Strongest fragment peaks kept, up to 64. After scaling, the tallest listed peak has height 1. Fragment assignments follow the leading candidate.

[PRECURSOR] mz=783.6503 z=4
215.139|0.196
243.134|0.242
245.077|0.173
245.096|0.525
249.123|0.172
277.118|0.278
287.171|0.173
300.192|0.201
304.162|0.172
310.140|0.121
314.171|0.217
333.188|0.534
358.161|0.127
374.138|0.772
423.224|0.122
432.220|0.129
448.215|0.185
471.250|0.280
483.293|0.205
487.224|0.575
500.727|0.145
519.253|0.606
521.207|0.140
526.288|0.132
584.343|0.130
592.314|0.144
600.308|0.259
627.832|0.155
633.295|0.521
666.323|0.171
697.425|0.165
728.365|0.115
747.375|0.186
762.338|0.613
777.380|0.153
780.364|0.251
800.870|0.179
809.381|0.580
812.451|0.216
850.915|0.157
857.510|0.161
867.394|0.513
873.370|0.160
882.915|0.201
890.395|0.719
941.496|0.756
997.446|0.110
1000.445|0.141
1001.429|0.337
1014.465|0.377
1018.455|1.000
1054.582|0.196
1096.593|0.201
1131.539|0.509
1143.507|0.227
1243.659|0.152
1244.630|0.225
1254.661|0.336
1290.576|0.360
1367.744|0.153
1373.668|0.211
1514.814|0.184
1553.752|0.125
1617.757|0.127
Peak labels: 304.162 [y2 +ER], 432.220 [y3 +Q], 519.253 [y4 +S], 633.295 [y5 +N], 762.338 [y6 +E], 890.395 [y7 +Q], 1018.455 [y8 +Q], 1131.539 [y9 +I], 1244.630 [y10 +L], 1373.668 [y11 +E], 1617.757 [y13 +PM(+15.99)], 809.381 [y13²⁺], 882.915 [y14²⁺ +F], 287.171 [b3 +TGK], 483.293 [b5 +PV], 584.343 [b6 +T], 697.425 [b7 +L], 812.451 [b8 +D], 941.496 [b9 +E], 471.250 [b9²⁺], 1054.582 [b10 +L], 592.314 [b11²⁺ +Q(+0.98)], 1254.661 [b12 +A], 627.832 [b12²⁺], 1367.744 [b13 +I], 1514.814 [b14 +F], 873.370 [y7-NH3], 1000.445 [y8-H2O], 1001.429 [y8-NH3], 500.727 [y8-H2O²⁺], 1553.752 [y13-CH4SO], 777.380 [y13-CH4SO²⁺], 800.870 [y13-NH3²⁺], 850.915 [y14-CH4SO²⁺], 215.139 [TL internal], 243.134 [EL internal], 245.077 [DE internal], 245.096 [PM(+15.99) internal], 314.171 [LQ(+0.98)A internal], 358.161 [LDE internal], 374.138 [PM(+15.99)E internal], 487.224 [PM(+15.99)EL internal], 521.207 [FPM(+15.99)E internal], 526.288 [PVTLD internal], 600.308 [PM(+15.99)ELI internal], 728.365 [PM(+15.99)ELIQ internal]
Candidates:
1. TGKPVTLDELQ(+0.98)AIFPM(+15.99)ELIQQENSQER, fairly confident
2. TGKPVTLDELQ(+0.98)AIFP(+15.99)MELIQQENSQER, doubtful
Modifications: deamidation on Q11 and oxidation on M16; Monoisotopic mass: 3130.5492 Da; Intensity explained: 76%; From protein: Tryptophan synthase beta chain (trpB, A3DER4); Protein's organism: Acetivibrio thermocellus

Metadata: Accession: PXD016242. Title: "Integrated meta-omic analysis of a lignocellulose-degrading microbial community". Protease used: trypsin. Measured on Q Exactive (HCD).